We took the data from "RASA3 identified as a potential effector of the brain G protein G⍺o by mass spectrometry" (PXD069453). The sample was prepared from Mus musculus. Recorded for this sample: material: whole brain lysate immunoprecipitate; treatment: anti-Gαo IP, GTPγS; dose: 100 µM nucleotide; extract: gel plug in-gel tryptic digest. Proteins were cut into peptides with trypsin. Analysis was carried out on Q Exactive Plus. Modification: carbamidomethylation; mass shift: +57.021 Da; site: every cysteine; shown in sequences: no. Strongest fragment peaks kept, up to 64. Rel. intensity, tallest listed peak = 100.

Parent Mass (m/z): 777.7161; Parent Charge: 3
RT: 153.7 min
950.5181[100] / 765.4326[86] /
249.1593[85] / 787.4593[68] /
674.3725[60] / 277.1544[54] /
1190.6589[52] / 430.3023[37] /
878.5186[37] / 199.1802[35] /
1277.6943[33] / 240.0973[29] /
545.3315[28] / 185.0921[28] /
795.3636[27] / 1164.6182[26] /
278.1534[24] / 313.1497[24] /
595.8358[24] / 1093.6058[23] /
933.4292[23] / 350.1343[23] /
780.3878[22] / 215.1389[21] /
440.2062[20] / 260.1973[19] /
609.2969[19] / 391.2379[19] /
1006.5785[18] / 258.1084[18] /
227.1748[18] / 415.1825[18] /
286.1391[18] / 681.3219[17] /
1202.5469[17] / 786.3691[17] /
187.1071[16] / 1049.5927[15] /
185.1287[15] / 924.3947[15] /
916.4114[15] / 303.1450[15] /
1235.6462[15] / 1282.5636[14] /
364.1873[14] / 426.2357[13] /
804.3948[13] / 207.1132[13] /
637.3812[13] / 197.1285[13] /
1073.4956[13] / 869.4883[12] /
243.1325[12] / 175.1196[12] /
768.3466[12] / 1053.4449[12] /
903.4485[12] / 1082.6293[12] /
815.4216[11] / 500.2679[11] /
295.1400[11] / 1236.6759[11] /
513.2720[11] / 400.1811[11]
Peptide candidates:
#1 IINDDQSFYADVYLEDGLIK 99%
PTMs: none
Monoisotopic mass: 2330.1318 Da
Precursor error: -2.3 ppm
Cleavages seen: 12 of 19
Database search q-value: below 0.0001
Annotated peaks: 950.52 y8, 787.46 y7, 674.37 y6, 430.30 y4, 199.18 a2, 545.33 y5, 1164.62 y10, 933.43 b8, 350.13 int(YAD), 260.20 y2, 227.17 b2, 415.18 int(LEDG), 286.14 int(ADV), 681.32 b6-H2O, 786.37 b7, 1049.59 y9, 916.41 b8-NH3, 1235.65 y11, 1282.56 b11, 768.35 b7-H2O